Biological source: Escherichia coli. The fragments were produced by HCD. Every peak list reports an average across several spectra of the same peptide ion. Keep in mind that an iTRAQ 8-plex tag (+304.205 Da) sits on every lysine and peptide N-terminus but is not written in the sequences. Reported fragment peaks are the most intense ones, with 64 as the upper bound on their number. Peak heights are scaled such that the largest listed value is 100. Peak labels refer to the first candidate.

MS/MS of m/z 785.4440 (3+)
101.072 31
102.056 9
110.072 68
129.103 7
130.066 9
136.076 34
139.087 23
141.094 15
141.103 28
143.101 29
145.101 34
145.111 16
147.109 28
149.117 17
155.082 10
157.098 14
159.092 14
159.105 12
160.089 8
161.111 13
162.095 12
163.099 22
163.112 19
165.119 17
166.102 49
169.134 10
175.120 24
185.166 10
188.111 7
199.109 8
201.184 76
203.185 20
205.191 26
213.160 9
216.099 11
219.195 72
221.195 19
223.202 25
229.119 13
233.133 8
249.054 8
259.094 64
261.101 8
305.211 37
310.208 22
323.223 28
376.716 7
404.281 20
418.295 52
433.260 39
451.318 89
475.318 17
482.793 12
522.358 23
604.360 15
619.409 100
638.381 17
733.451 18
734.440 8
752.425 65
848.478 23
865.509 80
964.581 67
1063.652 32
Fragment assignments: 101.07 is imm(Q) | 136.08 is imm(Y) | 305.21 is cleaved tag | 310.21 is y(3) 2+ | 418.30 is b(1) | 451.32 is y(1) | 475.32 is b(2) | 522.36 is y(2) | 619.41 is y(3) | 638.38 is b(3) | 733.45 is y(4) | 752.43 is b(4) | 848.48 is y(5) | 865.51 is b(5) | 964.58 is b(6) | 1063.65 is b(7)
ID: LGYNLVVLDSQN[+0.9840]NPAK
How sure: about even, 60%
Could also be: LGYNLVVLDSQNN[+0.9840]PAK - about even, 40%
Positional isomers that this scan does not fully resolve.